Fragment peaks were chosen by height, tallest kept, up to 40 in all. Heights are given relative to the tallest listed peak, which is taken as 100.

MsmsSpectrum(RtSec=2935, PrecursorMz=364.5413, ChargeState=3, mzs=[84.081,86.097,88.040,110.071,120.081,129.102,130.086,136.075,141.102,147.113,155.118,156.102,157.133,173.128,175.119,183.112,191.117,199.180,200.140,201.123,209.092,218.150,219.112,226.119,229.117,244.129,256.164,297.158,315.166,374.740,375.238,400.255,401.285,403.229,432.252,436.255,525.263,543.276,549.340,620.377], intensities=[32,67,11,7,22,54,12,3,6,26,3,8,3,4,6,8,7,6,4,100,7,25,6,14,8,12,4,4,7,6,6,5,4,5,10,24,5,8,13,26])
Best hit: DIDKALAFAK (confidence 99%)
Modified residues: none; Chemical formula: C50H82N12O15; Theoretical neutral mass: 1090.6023 Da; Bond coverage: 8 of 9; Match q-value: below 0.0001; Observed mass: 1090.602 Da; Order not fixed by the main ion series: D1-I2
Fragment annotation:
84.081: Imm-K-17
86.097: Imm-L/I
88.040: a1
120.081: Imm-F
129.102: y1-18
130.086: y1-17
147.113: y1
183.112: y3(2+)
191.117: internal-AF-28
200.140: y2-18
201.123: a2
218.150: y2
219.112: internal-AF
229.117: b2
244.129: internal-DK
256.164: internal-ALA
315.166: internal-DKA
374.740: y7(2+)
432.252: y8(2+)
436.255: y4
525.263: b5-18
543.276: b5
549.340: y5
620.377: y6

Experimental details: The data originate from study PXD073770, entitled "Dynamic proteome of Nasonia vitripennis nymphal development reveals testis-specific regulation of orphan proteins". The sample was prepared from Nasonia vitripennis. Digestion: trypsin. The instrument was Q Exactive HF.